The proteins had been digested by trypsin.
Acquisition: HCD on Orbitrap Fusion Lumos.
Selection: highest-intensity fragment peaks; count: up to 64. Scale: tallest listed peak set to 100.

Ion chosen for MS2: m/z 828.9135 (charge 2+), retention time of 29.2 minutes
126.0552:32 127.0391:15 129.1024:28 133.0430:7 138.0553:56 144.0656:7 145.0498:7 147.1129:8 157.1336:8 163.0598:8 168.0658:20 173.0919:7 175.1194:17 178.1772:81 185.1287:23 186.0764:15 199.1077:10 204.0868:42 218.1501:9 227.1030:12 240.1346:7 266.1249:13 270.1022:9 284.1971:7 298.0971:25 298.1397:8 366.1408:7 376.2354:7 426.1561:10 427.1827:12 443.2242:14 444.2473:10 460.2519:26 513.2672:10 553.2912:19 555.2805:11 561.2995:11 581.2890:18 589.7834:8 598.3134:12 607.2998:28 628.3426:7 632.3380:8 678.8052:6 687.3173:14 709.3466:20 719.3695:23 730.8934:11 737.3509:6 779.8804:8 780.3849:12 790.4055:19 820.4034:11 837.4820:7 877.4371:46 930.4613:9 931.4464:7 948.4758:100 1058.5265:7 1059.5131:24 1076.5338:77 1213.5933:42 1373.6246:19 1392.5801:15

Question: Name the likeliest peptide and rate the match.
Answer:
1. LAVC[+57.0215]HQASASATPTSR | 99%

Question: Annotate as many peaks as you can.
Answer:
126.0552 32 n/a
127.0391 15 n/a
129.1024 28 n/a
133.0430 7 imm C(cam)
138.0553 56 n/a
144.0656 7 n/a
145.0498 7 n/a
147.1129 8 n/a
157.1336 8 a2
163.0598 8 n/a
168.0658 20 n/a
173.0919 7 int(AT)
175.1194 17 y1
178.1772 81 n/a
185.1287 23 b2
186.0764 15 n/a
199.1077 10 int(TP)
204.0868 42 n/a
218.1501 9 n/a
227.1030 12 n/a
240.1346 7 n/a
266.1249 13 int(HQ)
270.1022 9 int(C[+57.0215]H-CO)
284.1971 7 b3
298.0971 25 int(C[+57.0215]H)
298.1397 8 n/a
366.1408 7 n/a
376.2354 7 n/a
426.1561 10 int(C[+57.0215]HQ)
427.1827 12 n/a
443.2242 14 y4-NH3
444.2473 10 n/a
460.2519 26 y4
513.2672 10 n/a
553.2912 19 a5
555.2805 11 n/a
561.2995 11 y5
581.2890 18 b5
589.7834 8 n/a
598.3134 12 n/a
607.2998 28 y12^2
628.3426 7 n/a
632.3380 8 y6
678.8052 6 y13-NH3^2
687.3173 14 y13^2
709.3466 20 b6
719.3695 23 y7
730.8934 11 n/a
737.3509 6 n/a
779.8804 8 n/a
780.3849 12 b7
790.4055 19 y8
820.4034 11 parent-NH3^2
837.4820 7 n/a
877.4371 46 y9
930.4613 9 y10-H2O
931.4464 7 y10-NH3
948.4758 100 y10
1058.5265 7 y11-H2O
1059.5131 24 y11-NH3
1076.5338 77 y11
1213.5933 42 y12
1373.6246 19 y13
1392.5801 15 n/a

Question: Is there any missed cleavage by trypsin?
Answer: No site was missed.

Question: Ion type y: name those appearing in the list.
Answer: y1, y4, y5, y6, y7, y8, y9, y10, y11, y12 and y13.